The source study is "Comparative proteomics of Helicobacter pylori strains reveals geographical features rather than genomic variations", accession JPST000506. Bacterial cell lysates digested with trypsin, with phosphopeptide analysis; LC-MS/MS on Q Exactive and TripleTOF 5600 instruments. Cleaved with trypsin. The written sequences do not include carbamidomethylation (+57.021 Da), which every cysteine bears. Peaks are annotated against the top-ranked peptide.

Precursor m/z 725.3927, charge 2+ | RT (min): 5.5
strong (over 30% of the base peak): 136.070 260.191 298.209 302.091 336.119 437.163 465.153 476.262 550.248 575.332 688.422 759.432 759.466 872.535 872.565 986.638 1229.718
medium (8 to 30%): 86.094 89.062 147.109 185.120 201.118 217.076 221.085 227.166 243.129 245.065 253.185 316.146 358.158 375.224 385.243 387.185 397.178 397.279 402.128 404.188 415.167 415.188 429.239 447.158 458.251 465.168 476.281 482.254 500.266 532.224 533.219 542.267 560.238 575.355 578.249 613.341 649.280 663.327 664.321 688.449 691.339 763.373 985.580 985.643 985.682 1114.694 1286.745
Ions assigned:
| m/z | ion |
|---|---|
| 147.109 | y1 +K |
| 260.191 | y2 +L |
| 375.224 | y3 +D |
| 476.262 | y4 +T |
| 575.332 | y5 +V |
| 688.422 | y6 +I |
| 759.466 | y7 +A |
| 872.535 | y8 +I |
| 985.643 | y9 +I |
| 1114.694 | y10 +E |
| 1229.718 | y11 +D |
| 1286.745 | y12 +G |
| 221.085 | b2 +YG |
| 336.119 | b3 +D |
| 465.168 | b4 +E |
| 578.249 | b5 +I |
| 691.339 | b6 +I |
| 458.251 | y4-H2O |
| 447.158 | b4-H2O |
| 560.238 | b5-H2O |
| 136.070 | a1 |
| 437.163 | a4 |
| 550.248 | a5 |
| 663.327 | a6 |
| 298.209 | internal IIA |
| 316.146 | internal VTD |
| 358.158 | internal DEI |
| 385.243 | internal AIVT |
| 397.279 | internal IAIV |
| 415.188 | internal GDEI |
| 429.239 | internal IVTD |
| 86.094 | imm. L/I |
Best match: YGDEIIAIVTDLK, high
PTMs: none
Formula: C66H108N14O22
Calculated monoisotopic mass: 1448.7763 Da
Precursor error: -3.7 ppm
Intensity explained: 62%
Backbone bonds with an ion: 12 of 12
Precursor neutral mass: 1448.771 Da
Residues the ladder does not order: none